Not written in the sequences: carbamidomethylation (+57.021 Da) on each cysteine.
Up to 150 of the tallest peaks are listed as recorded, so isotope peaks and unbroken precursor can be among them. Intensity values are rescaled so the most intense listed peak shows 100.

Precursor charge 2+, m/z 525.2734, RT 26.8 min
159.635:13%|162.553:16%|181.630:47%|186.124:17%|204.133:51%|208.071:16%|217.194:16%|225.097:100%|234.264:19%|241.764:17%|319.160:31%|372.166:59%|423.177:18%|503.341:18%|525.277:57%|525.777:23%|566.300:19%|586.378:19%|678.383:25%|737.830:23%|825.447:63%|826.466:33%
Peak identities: y_2 +GK (204.133), y_3 +D (319.160), y_6 +IFV (678.383), y_7 +F (825.447), b_2 +SH (225.097), b_3 +F (372.166), y_2-H2O (186.124)
Possible peptides: {"SHFIFVDGK": 0.99}
Modifications: none; Precursor mass error: -1.8 ppm; Matched intensity: 50%; Cleavages seen: 4 of 8; Protein: Peroxiredoxin DOT5 (DOT5, P40553); Stretches of unproven order: S1-H2, I4-V6, G8-K9

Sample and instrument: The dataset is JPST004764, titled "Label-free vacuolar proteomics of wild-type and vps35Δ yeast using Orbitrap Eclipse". In terms of species, the sample is from Saccharomyces cerevisiae. Recorded for this sample: strain: BY4741; material: isolated vacuoles; genotype: vps35 deletion; time: stationary phase. Enzyme used for proteolysis: trypsin. MS2 spectra: HCD, acquired on Orbitrap Eclipse.